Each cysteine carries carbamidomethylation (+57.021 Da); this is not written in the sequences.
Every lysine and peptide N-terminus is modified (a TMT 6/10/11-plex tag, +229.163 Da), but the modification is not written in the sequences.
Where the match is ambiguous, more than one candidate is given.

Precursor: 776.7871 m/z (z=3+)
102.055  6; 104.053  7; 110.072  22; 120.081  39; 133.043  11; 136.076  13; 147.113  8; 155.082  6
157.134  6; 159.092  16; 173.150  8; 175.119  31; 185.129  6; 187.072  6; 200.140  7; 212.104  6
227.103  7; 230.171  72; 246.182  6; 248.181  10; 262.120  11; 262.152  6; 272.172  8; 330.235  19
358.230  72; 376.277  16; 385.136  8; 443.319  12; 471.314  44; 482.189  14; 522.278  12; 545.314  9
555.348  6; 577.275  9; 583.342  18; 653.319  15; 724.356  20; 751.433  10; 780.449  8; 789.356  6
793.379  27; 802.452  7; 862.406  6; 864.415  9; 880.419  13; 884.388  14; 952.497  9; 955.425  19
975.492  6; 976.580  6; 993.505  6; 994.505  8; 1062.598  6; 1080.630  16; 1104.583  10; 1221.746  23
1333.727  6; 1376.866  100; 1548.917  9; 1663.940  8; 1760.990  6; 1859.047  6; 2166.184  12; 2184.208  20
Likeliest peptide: QLPPN[+0.9840]GDPNFKLFIIR - 0.85
Modified residues: deamidation on N5 | Mass error: -0.5 ppm | Cleavages seen: 7 of 15 | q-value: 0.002 | Observed mass: 2327.339 Da | Order not shown by the fragments: G6-D7, P8-I15
Fragment annotation:
imm(F) 120.081
y_1 175.119
cleaved tag 230.171
a_1 330.235
b_1 358.230
int(PN[+0.9840]GD) 385.136
a_2 443.319
b_2 471.314
int(PPN[+0.9840]GD) 482.189
b_5 780.449
b_7 952.497
int(PNFKLF) 976.580
y_9 1376.866
y_11 1548.917
y_12 1663.940
y_13 1760.990

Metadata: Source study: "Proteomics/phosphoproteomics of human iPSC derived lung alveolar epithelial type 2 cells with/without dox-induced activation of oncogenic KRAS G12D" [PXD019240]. The sample material stems from Homo sapiens. Experimental condition: strain: iPSC line with NKX2-1 GFP and SFTPC tdTomato reporters; material: iPSC-derived alveolar epithelial type 2 cells; genotype: doxycycline-inducible KRAS G12D in AAVS1; extract: whole proteome; tmt mix: doxycycline vs vehicle. The proteins were cleaved with trypsin. Instrument: Q Exactive HF-X. Peaks come from MaxQuant's processed lists, in which most multiply charged fragments are given as 1+.